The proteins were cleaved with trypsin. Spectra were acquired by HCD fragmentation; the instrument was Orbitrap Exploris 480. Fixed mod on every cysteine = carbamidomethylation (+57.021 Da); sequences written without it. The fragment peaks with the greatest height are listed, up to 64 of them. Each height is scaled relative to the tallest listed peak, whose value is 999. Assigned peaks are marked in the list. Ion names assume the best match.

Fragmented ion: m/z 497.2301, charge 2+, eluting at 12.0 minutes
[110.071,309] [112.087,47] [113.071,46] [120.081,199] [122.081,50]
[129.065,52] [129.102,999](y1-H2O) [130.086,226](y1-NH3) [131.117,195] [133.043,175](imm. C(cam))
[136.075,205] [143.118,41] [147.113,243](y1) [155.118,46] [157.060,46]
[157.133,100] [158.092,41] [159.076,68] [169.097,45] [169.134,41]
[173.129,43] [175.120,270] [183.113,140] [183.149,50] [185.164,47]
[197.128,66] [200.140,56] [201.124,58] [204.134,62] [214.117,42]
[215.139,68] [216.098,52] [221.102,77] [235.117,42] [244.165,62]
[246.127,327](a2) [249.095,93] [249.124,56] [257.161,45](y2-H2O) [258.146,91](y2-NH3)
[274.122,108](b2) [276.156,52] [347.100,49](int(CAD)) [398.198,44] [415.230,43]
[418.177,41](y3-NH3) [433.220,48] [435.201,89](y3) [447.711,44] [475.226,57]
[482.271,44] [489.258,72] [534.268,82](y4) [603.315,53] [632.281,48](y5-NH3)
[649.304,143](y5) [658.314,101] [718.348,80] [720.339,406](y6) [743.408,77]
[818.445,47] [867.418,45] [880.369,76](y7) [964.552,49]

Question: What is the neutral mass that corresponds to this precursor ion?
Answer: By the relation M = (m/z − 1.00728) × 2, M is 992.446 Da.

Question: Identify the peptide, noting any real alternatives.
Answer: LCADVCQK (prob. 0.99)

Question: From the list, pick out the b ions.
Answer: b2.